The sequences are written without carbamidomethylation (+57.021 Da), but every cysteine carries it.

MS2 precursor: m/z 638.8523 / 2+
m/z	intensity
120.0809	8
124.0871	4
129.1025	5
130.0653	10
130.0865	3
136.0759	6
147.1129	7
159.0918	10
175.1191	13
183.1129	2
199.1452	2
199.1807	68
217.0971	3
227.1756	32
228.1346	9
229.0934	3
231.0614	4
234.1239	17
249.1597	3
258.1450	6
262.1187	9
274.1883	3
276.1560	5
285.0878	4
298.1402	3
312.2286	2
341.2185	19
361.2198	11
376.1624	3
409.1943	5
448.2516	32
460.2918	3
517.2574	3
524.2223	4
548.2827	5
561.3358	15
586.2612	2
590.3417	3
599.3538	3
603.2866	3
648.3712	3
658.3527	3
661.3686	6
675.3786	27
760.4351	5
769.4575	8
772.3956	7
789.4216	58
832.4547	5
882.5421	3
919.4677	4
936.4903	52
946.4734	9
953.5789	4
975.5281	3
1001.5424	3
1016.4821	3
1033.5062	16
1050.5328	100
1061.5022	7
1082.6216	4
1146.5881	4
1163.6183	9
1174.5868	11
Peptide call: LLNFNNLSSVR
Estimated confidence: 99%
Other candidates: none
Formula: C56H93N17O17; Precursor error: -2.7 ppm; Protein match: KxDL motif-containing protein 1 (Kxd1, Q80XH1); Protein's organism: Mus musculus; Measured neutral mass: 1275.690 Da; Residues whose order the peaks leave open: none
Ions assigned:
mz,ion
1050.5328,y(9)
199.1807,a(2)
789.4216,y(7)
936.4903,y(8)
448.2516,y(4)
227.1756,b(2)
675.3786,y(6)
341.2185,b(3)
234.1239,int(NF-CO)
1033.5062,y(9)-NH3
561.3358,y(5)
175.1191,y(1)
361.2198,y(3)
228.1346,int(LN)
262.1187,int(NF)
1163.6183,y(10)
120.0809,imm(F)
772.3956,y(7)-NH3
919.4677,y(8)-NH3
1146.5881,y(10)-NH3
274.1883,y(2)
376.1624,int(NFN)
658.3527,y(6)-NH3
517.2574,y(9)-NH3^2+
229.0934,int(NN)

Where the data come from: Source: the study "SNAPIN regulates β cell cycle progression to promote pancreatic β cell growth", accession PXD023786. Sample source (organism): Mus musculus. Recorded for this sample: strain: Min6; material: pancreatic beta cell line cells; treatment: anti-Flag pull-down; extract: Flag immunoprecipitation eluate. Digest: trypsin. The instrument was Orbitrap Fusion Lumos, and the fragmentation method was HCD.